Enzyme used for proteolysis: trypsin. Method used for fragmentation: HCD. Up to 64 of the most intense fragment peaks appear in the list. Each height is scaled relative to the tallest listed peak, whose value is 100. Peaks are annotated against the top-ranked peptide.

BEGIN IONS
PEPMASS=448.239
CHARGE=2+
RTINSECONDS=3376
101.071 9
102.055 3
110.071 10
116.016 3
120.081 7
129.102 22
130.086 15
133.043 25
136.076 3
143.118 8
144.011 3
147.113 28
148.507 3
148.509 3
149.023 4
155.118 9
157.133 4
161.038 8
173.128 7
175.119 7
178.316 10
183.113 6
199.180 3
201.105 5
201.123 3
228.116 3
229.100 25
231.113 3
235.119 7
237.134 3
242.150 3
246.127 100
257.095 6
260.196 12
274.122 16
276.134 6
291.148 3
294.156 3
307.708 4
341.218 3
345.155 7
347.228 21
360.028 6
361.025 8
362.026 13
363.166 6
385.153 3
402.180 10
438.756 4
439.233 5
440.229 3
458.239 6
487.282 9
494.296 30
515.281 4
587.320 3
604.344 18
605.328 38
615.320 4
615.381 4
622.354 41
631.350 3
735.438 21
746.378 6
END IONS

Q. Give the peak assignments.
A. 147.113 (y1), 260.196 (y2), 347.228 (y3), 494.296 (y4), 622.354 (y5), 735.438 (y6), 274.122 (b2), 402.180 (b3), 129.102 (y1-H2O), 130.086 (y1-NH3), 604.344 (y5-H2O), 605.328 (y5-NH3), 385.153 (b3-NH3), 133.043 (a1), 246.127 (a2), 439.233 (p-H2O 2+), 173.128 (internal-SL-CO), 183.113 (internal-SL-H2O), 201.123 (internal-SL), 242.150 (internal-LQ), 276.134 (internal-QF), 345.155 (internal-QFS-H2O), 363.166 (internal-QFS), 101.071 (immonium Q), 120.081 (immonium F)

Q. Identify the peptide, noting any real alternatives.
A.
#1 C[Carbamidomethyl]LQFSLK	99%

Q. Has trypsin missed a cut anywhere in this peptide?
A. None were missed.

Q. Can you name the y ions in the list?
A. y1, y2, y3, y4, y5 and y6.

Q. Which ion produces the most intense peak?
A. m/z 246.127 is assigned as a2, that is, the first 2 residues (CL), charge 1+, minus CO.